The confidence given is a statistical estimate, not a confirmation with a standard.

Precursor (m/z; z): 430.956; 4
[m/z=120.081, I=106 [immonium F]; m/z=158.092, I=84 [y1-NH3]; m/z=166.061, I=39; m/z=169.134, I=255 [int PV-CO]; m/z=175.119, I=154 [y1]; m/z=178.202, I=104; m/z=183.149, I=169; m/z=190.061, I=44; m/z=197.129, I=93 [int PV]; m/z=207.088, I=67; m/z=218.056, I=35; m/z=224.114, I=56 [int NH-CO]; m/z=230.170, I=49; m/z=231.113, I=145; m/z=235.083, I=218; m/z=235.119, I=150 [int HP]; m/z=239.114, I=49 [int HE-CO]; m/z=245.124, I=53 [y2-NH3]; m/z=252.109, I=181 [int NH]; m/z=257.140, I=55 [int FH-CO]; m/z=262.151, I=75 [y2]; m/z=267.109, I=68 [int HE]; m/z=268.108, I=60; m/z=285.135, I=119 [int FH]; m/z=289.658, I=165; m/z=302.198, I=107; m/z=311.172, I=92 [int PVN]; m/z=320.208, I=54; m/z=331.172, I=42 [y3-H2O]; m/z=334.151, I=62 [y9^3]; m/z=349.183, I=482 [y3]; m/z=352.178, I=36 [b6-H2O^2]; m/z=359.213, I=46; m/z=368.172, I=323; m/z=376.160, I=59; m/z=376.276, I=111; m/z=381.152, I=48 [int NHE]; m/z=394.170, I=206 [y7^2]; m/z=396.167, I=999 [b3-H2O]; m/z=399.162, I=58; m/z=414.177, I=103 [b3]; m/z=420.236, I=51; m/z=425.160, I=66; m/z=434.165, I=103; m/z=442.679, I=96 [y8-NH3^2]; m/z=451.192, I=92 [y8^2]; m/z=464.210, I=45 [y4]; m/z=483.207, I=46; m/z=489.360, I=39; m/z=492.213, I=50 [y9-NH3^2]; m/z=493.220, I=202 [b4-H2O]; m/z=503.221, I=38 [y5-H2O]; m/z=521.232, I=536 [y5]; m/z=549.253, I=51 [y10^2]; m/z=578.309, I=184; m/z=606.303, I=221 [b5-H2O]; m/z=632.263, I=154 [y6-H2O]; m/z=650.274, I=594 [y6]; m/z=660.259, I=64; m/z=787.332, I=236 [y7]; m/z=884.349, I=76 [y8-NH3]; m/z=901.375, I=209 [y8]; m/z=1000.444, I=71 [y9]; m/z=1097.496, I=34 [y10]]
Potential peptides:
* EFHPLPVNHEGDSSR, 0.99
Chemical formula: C74H109N23O25
Monoisotopic mass: 1719.7965 Da
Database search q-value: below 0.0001
Protein: FGGY carbohydrate kinase domain-containing protein (Fggy, A2AJL3)
Position in protein: 96-110
Organism: Mus musculus
Residues the ladder does not order: E1-H3, P4-L5

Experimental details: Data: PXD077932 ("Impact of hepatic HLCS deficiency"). The specimen is from Mus musculus. The sample: run type: fraction series; material: liver; genotype: Hlcs floxed; time: 24 h fasted; tmt mix: eGFP-injected control and iCre-injected Hlcs liver knockout; fraction: 15. Cleavage enzyme: trypsin. Instrument used: Orbitrap Fusion Lumos. Fragmentation used: HCD.